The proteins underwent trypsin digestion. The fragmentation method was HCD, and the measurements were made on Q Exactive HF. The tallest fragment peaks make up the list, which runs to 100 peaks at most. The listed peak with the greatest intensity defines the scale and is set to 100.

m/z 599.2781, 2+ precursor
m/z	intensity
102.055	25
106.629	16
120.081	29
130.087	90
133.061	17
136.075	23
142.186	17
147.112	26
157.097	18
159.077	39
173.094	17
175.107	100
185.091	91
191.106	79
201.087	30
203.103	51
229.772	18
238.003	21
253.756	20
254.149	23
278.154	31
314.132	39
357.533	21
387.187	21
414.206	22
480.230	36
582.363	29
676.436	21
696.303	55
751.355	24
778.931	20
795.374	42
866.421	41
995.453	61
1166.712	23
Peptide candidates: {"TTEAVTDAMMK": 0.99}
PTMs: none | Molecular formula: C48H84N12O19S2 | Calculated monoisotopic mass: 1196.5417 Da | Intensity explained: 60% | Backbone bonds with an ion: 7 of 10 | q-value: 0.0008 | Precursor neutral mass: 1196.542 Da | Order not fixed by the main ion series: T6-D7, A8-M9
Ion assignments:
- y_1 +K, 147.112
- y_2 +M, 278.154
- y_4 +AM, 480.230
- y_6 +TD, 696.303
- y_7 +V, 795.374
- y_8 +A, 866.421
- y_9 +E, 995.453
- b_2 +TT, 203.103
- y_1-NH3, 130.087
- b_2-H2O, 185.091
- b_3-H2O, 314.132
- a_2, 175.107
- internal EA, 201.087
- internal AVTD, 387.187
- imm. E, 102.055